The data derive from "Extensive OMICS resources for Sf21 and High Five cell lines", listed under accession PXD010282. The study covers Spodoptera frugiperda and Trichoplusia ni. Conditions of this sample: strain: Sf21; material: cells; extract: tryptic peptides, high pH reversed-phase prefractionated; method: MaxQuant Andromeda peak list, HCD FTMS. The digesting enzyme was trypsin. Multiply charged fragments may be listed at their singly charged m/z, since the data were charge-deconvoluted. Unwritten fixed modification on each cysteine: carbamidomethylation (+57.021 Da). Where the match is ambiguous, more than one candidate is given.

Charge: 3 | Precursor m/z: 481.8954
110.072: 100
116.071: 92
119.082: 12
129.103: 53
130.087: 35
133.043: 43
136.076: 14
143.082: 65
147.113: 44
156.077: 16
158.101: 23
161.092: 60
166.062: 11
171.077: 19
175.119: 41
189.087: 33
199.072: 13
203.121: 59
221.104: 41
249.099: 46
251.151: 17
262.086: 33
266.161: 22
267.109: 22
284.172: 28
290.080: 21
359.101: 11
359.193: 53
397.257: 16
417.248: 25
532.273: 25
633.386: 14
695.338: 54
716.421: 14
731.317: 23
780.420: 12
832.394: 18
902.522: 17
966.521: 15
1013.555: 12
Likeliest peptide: STCESVM(+15.99)HVLHK (very high, 99%)
Molecular formula: C59H98N18O20S2
Calculated monoisotopic mass: 1442.6646 Da
Explained intensity: 41%
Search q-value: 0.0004
Ions assigned: 110.07 -> imm(H) | 129.10 -> y1-H2O | 130.09 -> y1-NH3 | 133.04 -> imm(C(cam)) | 147.11 -> y1 | 161.09 -> a2 | 171.08 -> b2-H2O | 189.09 -> b2 | 266.16 -> y2-H2O | 284.17 -> y2 | 397.26 -> y3 | 633.39 -> y5 | 716.42 -> y6-CH4SO | 780.42 -> y6 | 902.52 -> y8-CH4SO | 966.52 -> y8